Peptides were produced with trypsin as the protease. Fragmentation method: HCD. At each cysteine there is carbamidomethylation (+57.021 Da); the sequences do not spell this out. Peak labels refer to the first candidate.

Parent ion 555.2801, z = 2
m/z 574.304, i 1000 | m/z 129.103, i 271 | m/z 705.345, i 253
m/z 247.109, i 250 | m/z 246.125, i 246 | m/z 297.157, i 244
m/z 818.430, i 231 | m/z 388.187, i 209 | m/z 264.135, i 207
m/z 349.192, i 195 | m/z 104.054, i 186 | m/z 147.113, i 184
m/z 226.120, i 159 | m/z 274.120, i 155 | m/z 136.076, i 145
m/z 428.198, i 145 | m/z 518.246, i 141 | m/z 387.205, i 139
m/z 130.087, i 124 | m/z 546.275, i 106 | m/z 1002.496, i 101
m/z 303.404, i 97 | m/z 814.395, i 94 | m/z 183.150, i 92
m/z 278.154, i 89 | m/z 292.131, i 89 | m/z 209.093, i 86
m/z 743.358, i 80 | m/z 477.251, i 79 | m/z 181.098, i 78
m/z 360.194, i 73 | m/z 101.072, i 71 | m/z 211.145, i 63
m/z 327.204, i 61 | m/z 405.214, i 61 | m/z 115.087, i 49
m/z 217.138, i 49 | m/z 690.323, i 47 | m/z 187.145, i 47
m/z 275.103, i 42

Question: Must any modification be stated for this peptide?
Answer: None to report.

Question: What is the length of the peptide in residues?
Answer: The peptide is 9 residues long.

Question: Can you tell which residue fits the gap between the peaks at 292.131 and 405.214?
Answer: The match is leucine or isoleucine (L/I): gap 113.083, residue mass 113.084.

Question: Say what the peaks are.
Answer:
ion	m/z
y1 +K	147.113
y2 +M	278.154
y3 +A	349.192
y4 +Q	477.251
y5 +P	574.304
y6 +M	705.345
y7 +L	818.430
b2 +QY	292.131
b3 +L	405.214
y1-H2O	129.103
y1-NH3	130.087
b2-H2O	274.120
b2-NH3	275.103
b3-H2O	387.205
b3-NH3	388.187
b4-H2O	518.246
b6-H2O	743.358
b7-H2O	814.395
a1	101.072
a2	264.135
precursor-H2O^2	546.275
int. PQ	226.120
int. PQA	297.157
int. MPQA	428.198
immonium M	104.054
immonium Y	136.076

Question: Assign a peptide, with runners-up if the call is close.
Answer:
1. QYLMPQAMK [almost certain]

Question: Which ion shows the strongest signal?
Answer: m/z 574.304 is y5: the last 5 residues (PQAMK), charge 1+.